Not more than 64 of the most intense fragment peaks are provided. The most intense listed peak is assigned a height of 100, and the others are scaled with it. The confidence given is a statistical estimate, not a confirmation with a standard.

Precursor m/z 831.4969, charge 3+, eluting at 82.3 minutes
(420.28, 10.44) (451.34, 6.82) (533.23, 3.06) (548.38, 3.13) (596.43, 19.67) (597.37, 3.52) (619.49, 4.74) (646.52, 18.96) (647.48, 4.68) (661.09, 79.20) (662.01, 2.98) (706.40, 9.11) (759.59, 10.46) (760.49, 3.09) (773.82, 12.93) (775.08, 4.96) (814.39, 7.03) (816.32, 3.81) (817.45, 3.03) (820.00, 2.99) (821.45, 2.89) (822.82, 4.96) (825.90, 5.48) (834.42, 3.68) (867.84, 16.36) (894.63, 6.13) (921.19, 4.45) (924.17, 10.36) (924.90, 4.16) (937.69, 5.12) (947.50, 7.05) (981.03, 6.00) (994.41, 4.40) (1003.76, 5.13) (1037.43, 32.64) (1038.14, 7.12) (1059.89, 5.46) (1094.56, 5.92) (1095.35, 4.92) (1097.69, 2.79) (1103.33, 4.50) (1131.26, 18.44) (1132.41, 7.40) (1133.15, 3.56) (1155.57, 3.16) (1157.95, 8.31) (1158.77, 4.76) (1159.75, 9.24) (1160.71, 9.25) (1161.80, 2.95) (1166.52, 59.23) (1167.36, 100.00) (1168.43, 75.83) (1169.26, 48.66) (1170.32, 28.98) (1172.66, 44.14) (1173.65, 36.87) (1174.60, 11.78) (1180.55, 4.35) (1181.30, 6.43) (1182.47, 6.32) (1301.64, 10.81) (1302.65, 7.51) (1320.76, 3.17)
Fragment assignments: 661.09 (b_6²⁺), 1172.66 (y_10), 1173.65 (y_10 isotope), 1037.43 (y_15²⁺), 596.43 (b_5²⁺), 646.52 (b_3), 867.84 (y_12²⁺), 773.82 (b_8²⁺), 1301.64 (y_11), 759.59 (b_4), 420.28 (b_1), 924.17 (y_13²⁺), 1159.75 (b_15²⁺), 706.40 (y_6), 1302.65 (y_11 isotope), 947.50 (y_8), 1059.89 (b_13²⁺), 937.69 (b_11²⁺), 619.49 (y_5), 647.48 (b_3 isotope), 1103.33 (b_14²⁺), 834.42 (y_7), 1320.76 (b_6), 760.49 (b_4 isotope)
Ranking:
- [TMTpro]-DLLIK[TMTpro]EPQLQSMLSLR 99%
Mods: a TMTpro tag on the N-terminus and a TMTpro tag on K5 | Error: -0.2 ppm | Share of listed intensity explained: 42% | Backbone bonds with an ion: 12 of 15 | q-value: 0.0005 | Taxon: Homo sapiens | Observed mass: 2491.469 Da | Residues the ladder does not order: P7-Q8, M12-L13

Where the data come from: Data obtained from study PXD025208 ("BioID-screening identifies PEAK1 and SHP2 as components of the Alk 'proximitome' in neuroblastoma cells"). The sample comes from Homo sapiens. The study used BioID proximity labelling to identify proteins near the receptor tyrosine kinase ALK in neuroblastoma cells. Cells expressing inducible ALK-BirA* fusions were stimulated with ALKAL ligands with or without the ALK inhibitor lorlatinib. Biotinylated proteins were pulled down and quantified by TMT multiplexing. Sample details: strain: neuroblastoma cell line expressing inducible ALK-BirA*; material: cells; extract: streptavidin pull-down of biotinylated proteins. Cleaved with trypsin. MS/MS on Orbitrap Fusion Lumos, fragmentation by CID. The fragment scans are low resolution (about ±0.5 m/z).